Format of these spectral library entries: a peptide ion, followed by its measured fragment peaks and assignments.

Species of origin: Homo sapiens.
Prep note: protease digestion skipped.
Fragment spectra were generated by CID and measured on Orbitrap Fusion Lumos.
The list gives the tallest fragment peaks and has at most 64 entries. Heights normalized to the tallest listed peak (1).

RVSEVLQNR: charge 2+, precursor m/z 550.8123
629.372,"1.00" [y5]
533.784,"0.84"
845.444,"0.79" [y7]
684.404,"0.76" [b6]
472.250,"0.76" [b4]
944.515,"0.66" [y8]
812.459,"0.63" [b7]
178.255,"0.62"
571.319,"0.61" [b5]
151.083,"0.56"
178.265,"0.54"
492.817,"0.43"
532.735,"0.42"
926.504,"0.41" [b8]
533.295,"0.32"
534.761,"0.31"
211.155,"0.30"
927.492,"0.29" [y8-NH3]
1041.571,"0.29"
532.798,"0.28"
455.225,"0.28" [b4-NH3]
221.084,"0.27"
667.379,"0.24" [b6-NH3]
534.653,"0.23"
656.410,"0.23" [a6]
511.254,"0.22"
909.479,"0.21" [b8-NH3]
795.438,"0.20" [b7-NH3]
530.304,"0.19" [y4]
175.119,"0.19" [y1]
444.256,"0.17" [a4]
524.287,"0.17"
510.251,"0.17"
568.762,"0.17"
369.121,"0.16"
417.220,"0.16" [y3]
536.575,"0.16"
323.134,"0.16"
383.167,"0.15"
295.103,"0.15"
518.744,"0.15"
272.134,"0.15" [y2-NH3]
554.294,"0.15" [b5-NH3]
531.759,"0.14"
526.538,"0.12"
541.269,"0.09"
529.644,"0.09"
589.839,"0.09"
534.535,"0.09"
528.311,"0.09"
239.149,"0.09" [b2-NH3]
568.701,"0.09"
828.425,"0.09" [y7-NH3]
590.090,"0.08"
513.279,"0.08" [y4-NH3]
255.108,"0.08"
298.052,"0.08"
366.141,"0.08"
533.674,"0.08"
523.286,"0.08"
758.414,"0.08" [y6]
485.278,"0.08"
478.240,"0.08"
519.255,"0.08"
Chance of being right: 0.99

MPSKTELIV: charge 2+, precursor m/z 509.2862
436.748,"1.00"
450.746,"0.88" [b8++]
787.401,"0.52" [b7]
886.526,"0.49" [y8]
900.484,"0.44" [b8]
443.765,"0.43" [y8++]
441.740,"0.30" [b8-H2O++]
789.471,"0.21" [y7]
491.717,"0.15"
178.263,"0.12"
769.453,"0.11"
462.780,"0.11"
787.470,"0.10"
887.361,"0.10"
464.780,"0.10"
427.743,"0.09"
428.238,"0.09"
674.318,"0.09" [b6]
231.170,"0.08" [y2]
394.203,"0.08" [b7++]
674.384,"0.08"
412.747,"0.08"
452.286,"0.08"
628.345,"0.07"
628.678,"0.07"
464.655,"0.07"
462.654,"0.07"
486.281,"0.07"
786.309,"0.07"
656.359,"0.07" [int. PSKTEL]
313.186,"0.07" [int. PSK]
444.228,"0.07" [b4]
464.904,"0.06"
359.203,"0.06"
472.286,"0.06"
432.734,"0.06"
389.250,"0.06"
444.183,"0.06"
464.529,"0.06"
181.097,"0.06"
434.032,"0.06"
491.281,"0.06"
229.100,"0.06" [b2]
633.673,"0.06"
385.226,"0.05"
771.460,"0.05" [y7-H2O]
485.284,"0.05"
612.382,"0.05"
741.455,"0.05"
588.301,"0.04"
371.228,"0.04"
554.572,"0.04"
457.265,"0.04" [int. TELI]
545.273,"0.04" [b5]
634.008,"0.04"
519.552,"0.04"
629.011,"0.04"
545.686,"0.04"
500.964,"0.04"
231.115,"0.04"
178.253,"0.04"
550.306,"0.04"
151.087,"0.04"
203.121,"0.04"
Chance of being right: 0.99

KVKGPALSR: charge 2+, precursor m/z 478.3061
600.345,"1.00" [y6]
435.513,"0.80"
728.440,"0.69" [y7]
364.723,"0.50" [y7++]
178.259,"0.44"
435.848,"0.44"
827.509,"0.29" [y8]
414.258,"0.27" [y8++]
543.324,"0.25" [y5]
151.086,"0.21"
429.510,"0.15"
356.264,"0.13" [b3]
461.171,"0.12"
228.170,"0.11" [b2]
423.841,"0.11"
429.845,"0.11"
356.209,"0.09" [y7-NH3++]
580.740,"0.09"
559.229,"0.09"
423.507,"0.08"
558.726,"0.07"
454.761,"0.06"
460.517,"0.04"
623.247,"0.04"
460.753,"0.04"
436.182,"0.04"
446.183,"0.03"
460.835,"0.03"
183.149,"0.03"
446.751,"0.03"
459.807,"0.03"
461.282,"0.03"
364.747,"0.03"
372.819,"0.03"
429.230,"0.03"
456.761,"0.03"
175.119,"0.03" [y1]
424.764,"0.03"
439.237,"0.03"
614.741,"0.03"
614.242,"0.03"
461.850,"0.03"
414.229,"0.03"
496.862,"0.03"
637.821,"0.03"
496.827,"0.03"
463.234,"0.03"
461.777,"0.03"
210.159,"0.03" [b2-H2O]
366.816,"0.02"
460.790,"0.02"
583.330,"0.02"
571.301,"0.02"
395.274,"0.02" [b4-H2O]
413.286,"0.02" [b4]
837.726,"0.02"
457.895,"0.02"
508.204,"0.02"
371.120,"0.02"
254.521,"0.02"
456.901,"0.02"
329.233,"0.02"
488.574,"0.02"
288.065,"0.02"
Chance of being right: 0.99

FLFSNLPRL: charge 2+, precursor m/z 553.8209
846.483,"1.00" [y7]
385.255,"0.61" [y3]
699.415,"0.39" [y6]
233.165,"0.29" [a2]
178.260,"0.26"
423.744,"0.24" [y7++]
261.159,"0.21" [b2]
722.386,"0.20" [b6]
790.383,"0.19"
705.358,"0.18" [b6-NH3]
612.383,"0.17" [y5]
351.074,"0.16"
498.339,"0.15" [y4]
536.218,"0.13"
885.556,"0.12"
368.160,"0.12"
670.421,"0.11"
535.251,"0.10"
408.228,"0.09" [b3]
609.301,"0.09" [b5]
488.776,"0.08"
738.484,"0.08"
151.080,"0.08"
535.085,"0.08"
221.092,"0.07"
535.212,"0.06"
828.472,"0.05" [y7-H2O]
184.073,"0.04"
644.342,"0.04"
488.236,"0.04"
488.276,"0.04" [b8++]
592.276,"0.04" [b5-NH3]
535.997,"0.04"
463.219,"0.04"
975.455,"0.04"
436.182,"0.04"
151.088,"0.04"
495.259,"0.04" [b4]
535.175,"0.04"
759.358,"0.04"
677.302,"0.04"
704.375,"0.04" [b6-H2O]
846.391,"0.03"
926.513,"0.03"
537.232,"0.03"
758.408,"0.03"
471.186,"0.03"
904.430,"0.03"
713.366,"0.03"
777.373,"0.03"
203.081,"0.03"
186.087,"0.03"
531.230,"0.03"
669.419,"0.03"
530.820,"0.03"
463.257,"0.03"
532.160,"0.03"
317.182,"0.03"
563.578,"0.03"
428.655,"0.02"
625.405,"0.02"
570.528,"0.02"
846.562,"0.02"
378.172,"0.02"
Chance of being right: 0.99